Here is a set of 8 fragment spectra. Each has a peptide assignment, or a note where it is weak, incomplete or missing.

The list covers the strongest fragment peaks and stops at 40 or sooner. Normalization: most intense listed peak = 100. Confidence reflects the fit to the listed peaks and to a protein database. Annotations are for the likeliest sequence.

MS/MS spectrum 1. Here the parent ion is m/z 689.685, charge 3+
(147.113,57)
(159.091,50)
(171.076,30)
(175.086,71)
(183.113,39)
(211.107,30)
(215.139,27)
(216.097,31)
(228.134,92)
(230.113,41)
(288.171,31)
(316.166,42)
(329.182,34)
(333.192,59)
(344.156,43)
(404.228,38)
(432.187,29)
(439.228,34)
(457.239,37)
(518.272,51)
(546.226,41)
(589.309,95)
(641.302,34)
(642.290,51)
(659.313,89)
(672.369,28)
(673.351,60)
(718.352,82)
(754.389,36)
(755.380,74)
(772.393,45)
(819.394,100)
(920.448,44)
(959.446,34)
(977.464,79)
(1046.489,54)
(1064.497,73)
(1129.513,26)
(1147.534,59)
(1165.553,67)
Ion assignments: none
Proposed peptide: unassigned

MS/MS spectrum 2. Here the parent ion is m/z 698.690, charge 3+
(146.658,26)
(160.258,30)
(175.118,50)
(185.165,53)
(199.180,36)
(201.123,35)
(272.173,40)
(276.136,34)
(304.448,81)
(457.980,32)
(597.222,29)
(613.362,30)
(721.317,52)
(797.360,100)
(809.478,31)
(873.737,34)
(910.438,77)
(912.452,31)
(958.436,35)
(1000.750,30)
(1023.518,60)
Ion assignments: 175.118 = y1, 797.360 = y6, 910.438 = y7, 1023.518 = y8, 958.436 = b9
Proposed peptide: TSNLQEADVILLVTC[+119.0041]SIR 0.35 / other 0.65

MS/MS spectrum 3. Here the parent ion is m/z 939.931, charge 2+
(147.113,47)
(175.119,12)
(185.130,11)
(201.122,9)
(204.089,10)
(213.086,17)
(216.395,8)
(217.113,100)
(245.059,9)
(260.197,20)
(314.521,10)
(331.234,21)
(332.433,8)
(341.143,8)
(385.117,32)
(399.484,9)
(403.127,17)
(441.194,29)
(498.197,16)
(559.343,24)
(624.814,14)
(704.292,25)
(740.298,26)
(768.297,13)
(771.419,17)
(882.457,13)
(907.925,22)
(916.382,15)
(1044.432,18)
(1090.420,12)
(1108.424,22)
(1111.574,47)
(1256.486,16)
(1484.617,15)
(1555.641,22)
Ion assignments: 147.113 = y1, 260.197 = y2, 331.234 = y3, 559.343 = y5, 771.419 = y7, 1111.574 = y10, 624.814 = y11 2+, 245.059 = b2, 403.127 = b4, 768.297 = b7, 1108.424 = b10, 882.457 = y8-NH3, 385.117 = b4-H2O, 498.197 = b5-H2O, 916.382 = b9-CH4SO, 1044.432 = b10-CH4SO, 1090.420 = b10-H2O, 740.298 = a7, 907.925 = prec-CH4SO 2+, 185.130 = int AI, 213.086 = int PD, 341.143 = int PDQ, 441.194 = int PDLD
Proposed peptide: M[+15.9949]N[-17.0265]GTLDHPDQPDLDAIK 0.75 / other 0.25

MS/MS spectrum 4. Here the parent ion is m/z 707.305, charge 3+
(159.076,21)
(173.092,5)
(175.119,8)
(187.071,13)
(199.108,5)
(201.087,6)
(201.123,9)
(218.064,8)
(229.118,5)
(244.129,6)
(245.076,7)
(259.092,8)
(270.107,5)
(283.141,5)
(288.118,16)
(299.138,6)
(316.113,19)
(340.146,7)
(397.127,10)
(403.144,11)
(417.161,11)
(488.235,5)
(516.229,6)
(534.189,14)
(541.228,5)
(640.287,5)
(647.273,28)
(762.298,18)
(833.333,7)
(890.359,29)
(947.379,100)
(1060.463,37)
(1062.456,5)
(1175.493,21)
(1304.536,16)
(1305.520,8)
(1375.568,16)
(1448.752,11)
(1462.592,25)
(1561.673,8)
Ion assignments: 175.119 = y1, 397.127 = y2, 534.189 = y3, 647.273 = y4, 762.298 = y5, 833.333 = y6, 890.359 = y7, 947.379 = y8, 1175.493 = y10, 1304.536 = y11, 1375.568 = y12, 1462.592 = y13, 1561.673 = y14, 244.129 = b3, 283.141 = b4-H2O, 541.228 = b6-H2O, 640.287 = b7-H2O, 159.076 = int TG, 173.092 = int AT, 187.071 = int GE, 201.087 = int AE, 201.123 = int EV-CO, 229.118 = int EV, 245.076 = int ED, 259.092 = int EE, 270.107 = int TGE-H2O, 288.118 = int TGE, 316.113 = int GEE, 403.144 = int SAED, 417.161 = int TGEE
Proposed peptide: AATGEEVSAEDLGGADLHC[+119.0041]R 0.40 / other 0.60

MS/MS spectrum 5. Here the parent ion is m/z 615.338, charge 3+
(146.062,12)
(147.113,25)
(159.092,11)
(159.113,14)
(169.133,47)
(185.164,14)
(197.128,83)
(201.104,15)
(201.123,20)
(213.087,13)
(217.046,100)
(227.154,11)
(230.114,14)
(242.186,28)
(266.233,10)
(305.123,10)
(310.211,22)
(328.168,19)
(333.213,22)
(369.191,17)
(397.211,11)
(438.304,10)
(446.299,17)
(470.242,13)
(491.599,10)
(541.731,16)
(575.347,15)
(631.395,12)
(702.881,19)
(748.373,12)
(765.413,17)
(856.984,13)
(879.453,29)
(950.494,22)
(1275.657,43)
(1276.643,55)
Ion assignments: 147.113 = y1, 333.213 = y3, 446.299 = y4, 765.413 = y6, 879.453 = y7, 950.494 = y8, 1275.657 = y11, 856.984 = y15 2+, 328.168 = b3, 201.104 = a2, 310.211 = int PVI, 397.211 = int PDIA, 438.304 = int PVIK, 159.092 = imm(W)
Proposed peptide: MPVIKPDIANW[+3.9949]ELSVK 0.90
Modified residues: oxidation to kynurenine on W11
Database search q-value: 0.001

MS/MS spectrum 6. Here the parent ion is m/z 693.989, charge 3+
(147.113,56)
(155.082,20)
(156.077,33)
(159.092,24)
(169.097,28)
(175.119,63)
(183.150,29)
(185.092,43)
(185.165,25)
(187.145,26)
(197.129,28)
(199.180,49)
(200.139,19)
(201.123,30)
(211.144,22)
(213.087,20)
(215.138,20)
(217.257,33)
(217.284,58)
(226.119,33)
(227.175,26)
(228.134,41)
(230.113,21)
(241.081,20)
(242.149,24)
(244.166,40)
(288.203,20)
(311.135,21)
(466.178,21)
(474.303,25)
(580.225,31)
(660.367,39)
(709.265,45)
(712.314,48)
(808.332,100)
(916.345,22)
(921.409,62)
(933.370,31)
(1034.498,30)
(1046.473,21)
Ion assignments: 147.113 = y1, 244.166 = y2, 466.178 = y3, 580.225 = y4, 709.265 = y5, 808.332 = y6, 921.409 = y7, 1034.498 = y8, 933.370 = b9, 1046.473 = b10, 916.345 = b9-NH3
Proposed peptide: GMGM[+15.9949]NSPELLLLVENC[+119.0041]PK 0.50 / GM[+15.9949]GMNSPELLLLVENC[+119.0041]PK 0.40
Same sequence; the site is what is uncertain.

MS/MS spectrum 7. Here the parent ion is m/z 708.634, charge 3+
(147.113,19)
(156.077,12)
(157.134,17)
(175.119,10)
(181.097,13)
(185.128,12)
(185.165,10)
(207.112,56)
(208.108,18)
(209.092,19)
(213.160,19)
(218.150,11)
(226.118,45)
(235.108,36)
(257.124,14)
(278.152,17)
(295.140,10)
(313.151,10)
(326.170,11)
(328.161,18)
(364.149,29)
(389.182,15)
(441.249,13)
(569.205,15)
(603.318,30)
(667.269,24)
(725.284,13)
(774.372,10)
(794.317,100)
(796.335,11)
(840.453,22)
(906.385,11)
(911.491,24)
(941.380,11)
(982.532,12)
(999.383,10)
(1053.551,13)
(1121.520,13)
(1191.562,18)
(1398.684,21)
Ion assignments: 147.113 = y1, 218.150 = y2, 569.205 = y4, 794.317 = y6, 941.380 = y7, 185.128 = b2, 157.134 = a2, 389.182 = int PQY, 667.269 = int PQYYD
Proposed peptide: IAPQYYDMSNFPQC[+119.0041]EAK 0.40 / other 0.60

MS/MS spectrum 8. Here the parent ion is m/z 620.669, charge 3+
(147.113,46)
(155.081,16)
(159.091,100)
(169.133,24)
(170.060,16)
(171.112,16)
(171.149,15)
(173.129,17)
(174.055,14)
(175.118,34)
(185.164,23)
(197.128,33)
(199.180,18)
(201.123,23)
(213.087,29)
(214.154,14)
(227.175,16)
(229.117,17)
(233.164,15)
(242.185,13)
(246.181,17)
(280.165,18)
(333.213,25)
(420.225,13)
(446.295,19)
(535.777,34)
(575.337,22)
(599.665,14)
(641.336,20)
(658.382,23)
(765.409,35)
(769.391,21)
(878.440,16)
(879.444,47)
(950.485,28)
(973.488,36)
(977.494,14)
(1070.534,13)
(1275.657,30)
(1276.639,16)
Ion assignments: 147.113 = y1, 246.181 = y2, 333.213 = y3, 446.295 = y4, 575.337 = y5, 765.409 = y6, 879.444 = y7, 950.485 = y8, 1275.657 = y11, 280.165 = b3-CH4SO, 159.091 = imm(W)
Proposed peptide: M[+15.9949]PVIKPDIANW[+3.9949]ELSVK 0.90
Modified residues: oxidation on M1 and oxidation to kynurenine on W11
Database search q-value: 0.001

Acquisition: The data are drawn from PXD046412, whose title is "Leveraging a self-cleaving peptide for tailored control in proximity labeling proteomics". Species of origin: Homo sapiens. The study tests a T2A self-cleaving peptide and a non-cleavable mutant as matched controls for TurboID proximity labeling, so that the protein of interest is present in both experimental and control setups. It is applied to find interactors of the glucocorticoid receptor and the SARS-CoV-2 nucleocapsid and NSP7 proteins in doxycycline-inducible human cells. Doxycycline-induced cells labeled with 50 uM biotin for 1 h, RIPA lysis, streptavidin bead pull-down, on-bead trypsin digestion; nanoLC (Aurora 250 mm) on Q Exactive HF, DDA top12. The protease here was trypsin. What were the spectra measured on? Q Exactive HF. Fragment m/z values are singly charged equivalents where a charge could be assigned, and as recorded otherwise.